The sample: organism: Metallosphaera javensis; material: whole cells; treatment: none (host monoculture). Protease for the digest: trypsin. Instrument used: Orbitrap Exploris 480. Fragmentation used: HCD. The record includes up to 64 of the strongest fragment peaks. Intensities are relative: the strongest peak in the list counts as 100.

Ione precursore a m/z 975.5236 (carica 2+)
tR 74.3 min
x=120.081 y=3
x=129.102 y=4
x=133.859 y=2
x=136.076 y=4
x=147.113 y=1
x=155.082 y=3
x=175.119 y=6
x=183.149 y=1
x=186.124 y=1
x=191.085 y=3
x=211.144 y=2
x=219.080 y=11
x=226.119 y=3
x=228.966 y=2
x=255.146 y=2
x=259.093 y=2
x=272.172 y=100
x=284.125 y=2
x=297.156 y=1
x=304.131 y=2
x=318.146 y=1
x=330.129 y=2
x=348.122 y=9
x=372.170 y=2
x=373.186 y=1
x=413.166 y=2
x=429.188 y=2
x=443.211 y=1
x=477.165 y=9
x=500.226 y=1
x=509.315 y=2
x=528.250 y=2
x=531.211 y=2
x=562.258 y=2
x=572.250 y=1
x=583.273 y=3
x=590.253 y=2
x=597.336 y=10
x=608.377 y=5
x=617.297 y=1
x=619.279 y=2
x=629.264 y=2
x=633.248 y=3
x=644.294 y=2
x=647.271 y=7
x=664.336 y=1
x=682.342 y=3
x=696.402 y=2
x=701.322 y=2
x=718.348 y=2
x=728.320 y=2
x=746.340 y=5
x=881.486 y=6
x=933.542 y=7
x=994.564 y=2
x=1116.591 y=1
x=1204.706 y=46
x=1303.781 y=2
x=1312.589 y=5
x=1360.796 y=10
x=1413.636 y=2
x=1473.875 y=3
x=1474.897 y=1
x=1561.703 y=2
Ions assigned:
b2-CH4SO 155.082
y1 175.119
internal PL-CO 183.149
a2 191.085
internal PL 211.144
b2 219.080
y2-NH3 255.146
internal EE 259.093
y2 272.172
b3-CH4SO 284.125
internal AEE 330.129
b3 348.122
b4-CH4SO 413.166
internal AEEL 443.211
b4 477.165
a5 562.258
b6-CH4SO 583.273
b5 590.253
y5 597.336
internal PLLGQV 608.377
a6 619.279
b6-H2O 629.264
b6 647.271
b7-CH4SO 682.342
y6 696.402
a7 718.348
b7 746.340
y8 881.486
y9 994.564
y11 1204.706
y12 1303.781
y13 1360.796
y14 1473.875
Leading candidate: M[Oxidation]AEELGVPLLGQVPLDPR
Confidence: 0.99
PTMs: oxidation on M1; Molecular formula: C86H144N22O27S; Precursor error: +1.8 ppm; Share of listed intensity explained: 80%; Bond coverage: 12 of 17; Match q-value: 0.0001; Measured neutral mass: 1949.033 Da; Stretches of unproven order: M1-A2, P8-L9, G11-Q12, P14-D16